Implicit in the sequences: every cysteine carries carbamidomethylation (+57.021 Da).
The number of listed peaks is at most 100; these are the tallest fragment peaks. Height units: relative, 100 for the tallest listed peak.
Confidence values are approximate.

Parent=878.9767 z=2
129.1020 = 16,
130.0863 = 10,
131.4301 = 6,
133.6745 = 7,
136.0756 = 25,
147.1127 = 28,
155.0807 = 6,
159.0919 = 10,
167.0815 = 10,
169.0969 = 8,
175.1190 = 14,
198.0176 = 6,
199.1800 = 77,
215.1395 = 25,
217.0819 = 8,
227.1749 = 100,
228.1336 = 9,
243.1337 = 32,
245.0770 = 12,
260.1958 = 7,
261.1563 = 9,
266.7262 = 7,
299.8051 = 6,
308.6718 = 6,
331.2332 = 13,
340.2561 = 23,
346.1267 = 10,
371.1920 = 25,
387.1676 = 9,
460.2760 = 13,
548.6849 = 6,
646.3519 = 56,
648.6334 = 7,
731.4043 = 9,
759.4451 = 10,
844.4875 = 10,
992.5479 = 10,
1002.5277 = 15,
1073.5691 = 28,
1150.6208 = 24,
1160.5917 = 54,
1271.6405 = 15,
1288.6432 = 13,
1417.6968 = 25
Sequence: LLLEQSANEIWEAIK
Estimated probability: 99%
Also possible: none close
Calculated monoisotopic mass: 1755.9407 Da; Share of listed intensity explained: 74%; Source protein: Ubiquitin-like modifier-activating enzyme ATG7 (Atg7, Q9D906); Location: 99-113
Peak assignments:
147.1127  y1
260.1958  y2
331.2332  y3
460.2760  y4
646.3519  y5
759.4451  y6
1002.5277  y8
1073.5691  y9
1160.5917  y10
1288.6432  y11
1417.6968  y12
227.1749  b2
340.2561  b3
129.1020  y1-H2O
130.0863  y1-NH3
1271.6405  y11-NH3
199.1800  a2
215.1395  int(LE-CO)
243.1337  int(LE)
371.1920  int(LEQ)
387.1676  int(WEA)
159.0919  imm W

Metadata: The sample material stems from Mus musculus. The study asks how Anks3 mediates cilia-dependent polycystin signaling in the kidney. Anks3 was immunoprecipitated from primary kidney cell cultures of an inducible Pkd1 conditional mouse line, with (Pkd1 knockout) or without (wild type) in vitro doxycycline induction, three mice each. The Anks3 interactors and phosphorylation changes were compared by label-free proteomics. The sample: strain: Pkd1 flox/flox; Pax8rtTA; TetOCre; material: primary kidney cell culture; extract: anti-Anks3 immunoprecipitate, 75 kDa gel band. Protein cleavage by trypsin. The peptides were measured on Q Exactive Plus.